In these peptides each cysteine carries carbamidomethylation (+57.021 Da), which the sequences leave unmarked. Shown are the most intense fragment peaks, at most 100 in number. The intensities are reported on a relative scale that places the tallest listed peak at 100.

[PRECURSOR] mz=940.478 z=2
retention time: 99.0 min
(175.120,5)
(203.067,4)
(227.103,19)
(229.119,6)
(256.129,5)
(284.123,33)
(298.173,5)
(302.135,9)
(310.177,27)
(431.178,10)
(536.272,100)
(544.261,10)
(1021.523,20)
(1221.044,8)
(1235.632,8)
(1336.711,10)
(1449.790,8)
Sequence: DSVELTTLDASVLPEYK [0.99]
Mods: none
Formula: C83H134N18O31
Intensity explained: 89%
Cleavages seen: 7 of 16
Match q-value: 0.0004
Protein: J domain-containing protein (THAPSDRAFT_26957, B8BTM0)
Observed mass: 1878.941 Da
Order not fixed by the main ion series: D1-S2, T6-L8, D9-L13, P14-E15, Y16-K17
Fragment assignments:
y4: 536.272
b3-18: 284.123
y2: 310.177
y9: 1021.523
internal PE: 227.103
y12: 1336.711
b5: 544.261
b4: 431.178
b3: 302.135
y13: 1449.790
internal VE: 229.119
b2: 203.067

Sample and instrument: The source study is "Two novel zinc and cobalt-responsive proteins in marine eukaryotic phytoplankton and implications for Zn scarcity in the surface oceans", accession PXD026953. Sample details: organism: Thalassiosira pseudonana; strain: CCMP1335; material: whole cells; treatment: cobalt added (no zinc); time: log phase; medium: EDTA-buffered trace metal seawater medium. Proteolysis was carried out with trypsin. The spectra were recorded on Q Exactive.